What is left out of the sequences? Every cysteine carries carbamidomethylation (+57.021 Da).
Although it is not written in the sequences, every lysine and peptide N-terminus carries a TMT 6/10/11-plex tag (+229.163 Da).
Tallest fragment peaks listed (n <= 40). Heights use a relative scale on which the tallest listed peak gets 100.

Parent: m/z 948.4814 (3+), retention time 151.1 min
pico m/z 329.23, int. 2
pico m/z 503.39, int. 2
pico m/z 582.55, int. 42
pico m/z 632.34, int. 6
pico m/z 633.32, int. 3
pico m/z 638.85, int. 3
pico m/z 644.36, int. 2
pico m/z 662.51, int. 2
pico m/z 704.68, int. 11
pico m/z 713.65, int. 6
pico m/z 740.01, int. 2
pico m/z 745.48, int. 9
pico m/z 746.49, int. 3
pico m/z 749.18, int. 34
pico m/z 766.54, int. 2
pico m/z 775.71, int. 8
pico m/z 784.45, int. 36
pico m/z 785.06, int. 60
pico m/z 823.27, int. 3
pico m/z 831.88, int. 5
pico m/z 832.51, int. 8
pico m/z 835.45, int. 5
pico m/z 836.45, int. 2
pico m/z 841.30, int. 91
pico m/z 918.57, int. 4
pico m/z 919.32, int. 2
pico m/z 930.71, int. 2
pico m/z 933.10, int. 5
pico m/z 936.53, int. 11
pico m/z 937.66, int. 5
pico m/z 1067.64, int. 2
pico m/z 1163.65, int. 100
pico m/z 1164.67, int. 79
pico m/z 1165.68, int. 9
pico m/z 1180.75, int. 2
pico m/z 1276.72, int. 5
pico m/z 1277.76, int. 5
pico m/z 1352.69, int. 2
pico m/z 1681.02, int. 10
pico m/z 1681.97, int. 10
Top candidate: VSSSSGTTPFSSAAALPPGSYASLESR
P(correct): 0.90
Mods: only the fixed ones
Elemental formula: C120[13C]4H196N31[15N]O44
Mass error: +1.3 ppm
Backbone bonds with an ion: 10 of 26
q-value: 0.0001
Taxon: Homo sapiens
Precursor neutral mass: 2842.422 Da
Peak assignments: [(329.23, "b1"), (503.39, "b3"), (582.55, "y11 2+"), (638.85, "y12 2+"), (704.68, "b13-H2O 2+"), (713.65, "b13 2+"), (740.01, "b14-H2O 2+"), (745.48, "y15 2+"), (749.18, "b14 2+"), (775.71, "b15-H2O 2+"), (784.45, "b15 2+"), (835.45, "b7"), (836.45, "b7 isotope"), (841.30, "b16 2+"), (918.57, "b8-H2O"), (936.53, "b8"), (937.66, "b8 isotope"), (1163.65, "y11"), (1164.67, "y11 isotope"), (1180.75, "b10"), (1276.72, "y12"), (1681.02, "b16"), (1681.97, "b16 isotope")]

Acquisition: Derived from Homo sapiens. The sample: run type: fraction series; strain: Jurkat; material: cells; health: T-cell acute lymphoblastic leukemia cell line; time: 4 hours; tmt channels: vehicle (DMSO) x3, ALV1 1 µM, ALV2 1 µM; fraction: 19. Proteolytic enzyme: trypsin. The spectra come from Orbitrap Fusion Lumos, and fragmentation was by CID. The fragment scans are low resolution (about ±0.5 m/z).